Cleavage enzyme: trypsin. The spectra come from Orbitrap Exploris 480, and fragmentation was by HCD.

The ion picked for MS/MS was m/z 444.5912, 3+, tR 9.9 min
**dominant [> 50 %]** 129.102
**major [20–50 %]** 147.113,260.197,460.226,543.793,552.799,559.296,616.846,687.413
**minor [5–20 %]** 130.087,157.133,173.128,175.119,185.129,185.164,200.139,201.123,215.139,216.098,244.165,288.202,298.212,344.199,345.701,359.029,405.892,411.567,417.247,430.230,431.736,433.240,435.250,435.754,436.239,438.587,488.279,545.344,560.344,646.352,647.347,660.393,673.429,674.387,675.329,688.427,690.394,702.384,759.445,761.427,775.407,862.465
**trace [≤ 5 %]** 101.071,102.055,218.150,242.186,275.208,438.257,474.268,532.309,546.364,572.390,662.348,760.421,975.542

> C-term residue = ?
Arginine (R)

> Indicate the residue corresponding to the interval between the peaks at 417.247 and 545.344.
Gap 128.097: lysine (K), residue mass 128.095.

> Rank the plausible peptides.
VKEISTEKELR - 99%

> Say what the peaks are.
552.80 [y9²⁺]; 616.85 [y10²⁺]; 543.79 [y9-H2O²⁺]; 862.47 [y7]; 175.12 [y1]; 411.57 [y10³⁺]; 431.74 [y7²⁺]; 488.28 [y8²⁺]; 545.34 [y4]; 288.20 [y2]; 438.59 [prec-H2O³⁺]; 417.25 [y3]; 674.39 [y5]; 975.54 [y8]; 102.06 [Imm-E]